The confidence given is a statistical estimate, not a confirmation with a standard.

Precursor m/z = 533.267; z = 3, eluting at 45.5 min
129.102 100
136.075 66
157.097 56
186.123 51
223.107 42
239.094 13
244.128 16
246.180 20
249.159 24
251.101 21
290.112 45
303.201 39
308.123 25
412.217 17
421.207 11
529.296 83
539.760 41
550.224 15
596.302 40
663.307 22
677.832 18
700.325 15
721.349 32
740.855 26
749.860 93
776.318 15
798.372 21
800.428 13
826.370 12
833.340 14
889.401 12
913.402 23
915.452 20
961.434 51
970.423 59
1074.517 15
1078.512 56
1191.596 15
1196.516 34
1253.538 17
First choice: VGSYIYDRDPEGKV
Certainty: very strong
Modified residues: none | Share of listed intensity explained: 75% | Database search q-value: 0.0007 | Order not fixed by the main ion series: R8-D9, P10-E11
Peak identities:
129.102,a2
749.860,y13++
529.296,y5
136.075,immonium Y
157.097,b2
1078.512,y9
186.123,internal-GK
290.112,internal-GSY-H2O
223.107,internal-SY-CO
539.760,y9++
596.302,y10++
303.201,y3
721.349,y12++
740.855,b13++
308.123,internal-GSY
798.372,b7
251.101,internal-SY
915.452,y8
246.180,y2
677.832,y11++
412.217,internal-PEGK
244.128,b3
1191.596,y10
550.224,internal-YDRD
800.428,y7
421.207,internal-GSYI

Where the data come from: Source organism: Homo sapiens. HLA ligandomics of clear cell renal cell carcinoma tumors, paired non-tumor kidney tissue and benign tissues was used to find tumor-exclusive HLA-presented peptides. These were intersected with ccRCC-enriched pathway genes from transcriptomics to propose immunotherapy targets. Conditions of this sample: material: tumor tissue; clinical group: clear cell renal cell carcinoma; extract: HLA class II peptides (Tü39 and L243 immunoprecipitation). Take into account that no protease digestion was applied to these peptides. Spectra were acquired by HCD fragmentation; the instrument was LTQ Orbitrap.